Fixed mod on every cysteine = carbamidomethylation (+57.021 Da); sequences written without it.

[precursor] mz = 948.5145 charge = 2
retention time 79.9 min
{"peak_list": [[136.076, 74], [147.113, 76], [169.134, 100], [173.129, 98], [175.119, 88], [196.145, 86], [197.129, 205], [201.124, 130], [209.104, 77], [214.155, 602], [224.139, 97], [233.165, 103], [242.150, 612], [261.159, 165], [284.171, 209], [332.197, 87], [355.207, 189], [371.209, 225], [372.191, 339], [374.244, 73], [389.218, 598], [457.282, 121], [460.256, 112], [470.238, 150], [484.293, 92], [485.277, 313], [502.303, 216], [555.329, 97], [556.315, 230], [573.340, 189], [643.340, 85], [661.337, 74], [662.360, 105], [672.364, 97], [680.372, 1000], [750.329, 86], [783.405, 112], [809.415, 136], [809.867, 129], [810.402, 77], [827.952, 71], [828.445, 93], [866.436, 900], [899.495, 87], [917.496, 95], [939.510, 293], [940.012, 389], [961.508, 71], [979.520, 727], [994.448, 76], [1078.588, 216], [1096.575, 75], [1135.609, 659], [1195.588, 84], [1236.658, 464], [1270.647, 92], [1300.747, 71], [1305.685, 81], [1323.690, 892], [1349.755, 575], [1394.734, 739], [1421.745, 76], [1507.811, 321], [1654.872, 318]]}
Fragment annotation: {"147.113": "y1+", "209.104": "int. AH", "214.155": "a2+", "224.139": "b2-H2O+", "233.165": "int. IF-CO", "242.150": "b2+", "261.159": "int. IF", "284.171": "y2+", "332.197": "int. FLA", "355.207": "y3+", "371.209": "b3-H2O+", "372.191": "b3-NH3+", "374.244": "int. IFL", "389.218": "b3+", "470.238": "y4+", "484.293": "b4-H2O+", "485.277": "b4-NH3+", "502.303": "b4+", "555.329": "b5-H2O+", "556.315": "b5-NH3+", "573.340": "b5+", "643.340": "b6-NH3+", "680.372": "y6+", "809.415": "y7+", "866.436": "y8+", "899.495": "b9-H2O+", "939.510": "precursor-H2O++", "940.012": "precursor-H2O++ 13C", "961.508": "y9-H2O+", "979.520": "y9+", "1078.588": "y10+", "1135.609": "y11+", "1236.658": "y12+", "1305.685": "y13-H2O+", "1323.690": "y13+", "1394.734": "y14+", "1507.811": "y15+", "1654.872": "y16+"}
Top hit: QIFLASTGVIGEPLDAHK, almost certain, 99%
Modifications: none | Monoisotopic mass: 1895.0153 Da | Error: -0.4 ppm | Backbone bonds with an ion: 15 of 17 | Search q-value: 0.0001 | Protein match: Arginine biosynthesis bifunctional protein ArgJ (argJ, A0ABX6EEW3) | Precursor neutral mass: 1895.014 Da | Order not shown by the fragments: Q1-I2, P13-L14

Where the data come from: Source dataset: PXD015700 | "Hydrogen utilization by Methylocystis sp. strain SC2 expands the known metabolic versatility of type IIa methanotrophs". Organism of origin: Methylocystis hydrogenophila. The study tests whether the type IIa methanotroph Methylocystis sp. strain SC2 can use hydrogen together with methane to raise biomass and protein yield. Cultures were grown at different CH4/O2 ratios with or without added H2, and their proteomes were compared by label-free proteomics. Conditions of this sample: strain: SC2; material: cells. Digest: trypsin. Acquisition instrument: Q Exactive.